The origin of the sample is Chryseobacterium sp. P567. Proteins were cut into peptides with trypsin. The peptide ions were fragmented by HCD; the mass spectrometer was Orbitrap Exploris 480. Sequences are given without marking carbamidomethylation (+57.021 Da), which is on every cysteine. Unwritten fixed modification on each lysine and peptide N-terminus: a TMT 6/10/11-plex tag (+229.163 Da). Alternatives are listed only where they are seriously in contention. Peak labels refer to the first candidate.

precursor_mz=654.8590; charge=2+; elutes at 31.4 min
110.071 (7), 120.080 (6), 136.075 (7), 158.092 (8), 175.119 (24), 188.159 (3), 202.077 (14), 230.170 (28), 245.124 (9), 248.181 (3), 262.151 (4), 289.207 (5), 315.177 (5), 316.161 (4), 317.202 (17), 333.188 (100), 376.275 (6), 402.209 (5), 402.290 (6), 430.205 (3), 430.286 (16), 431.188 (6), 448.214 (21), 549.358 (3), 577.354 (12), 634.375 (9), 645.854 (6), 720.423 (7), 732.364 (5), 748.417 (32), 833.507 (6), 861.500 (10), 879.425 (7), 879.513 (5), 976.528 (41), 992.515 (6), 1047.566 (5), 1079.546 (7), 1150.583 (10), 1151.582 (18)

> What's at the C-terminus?
Arginine, written R.

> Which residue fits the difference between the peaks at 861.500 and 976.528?
The residue mass of asparagine (N) with deamidation is 115.027, which matches the gap of 115.028.

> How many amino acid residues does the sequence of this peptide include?
It has 10 residues.

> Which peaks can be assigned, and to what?
175.119: y1; 262.151: y2; 333.188: y3; 448.214: y4; 732.364: y7; 879.425: y8; 992.515: y9; 317.202: b1; 430.286: b2; 577.354: b3; 634.375: b4; 748.417: b5; 861.500: b6; 976.528: b7; 1047.566: b8; 158.092: y1-NH3; 245.124: y2-NH3; 315.177: y3-H2O; 316.161: y3-NH3; 430.205: y4-H2O; 431.188: y4-NH3; 289.207: a1; 402.290: a2; 549.358: a3; 720.423: a5; 833.507: a6; 645.854: p-H2O²⁺; 120.080: imm. F; 230.170: cleaved tag

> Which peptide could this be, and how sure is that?
1. SLFGNIN[Deamidated]ASR | very high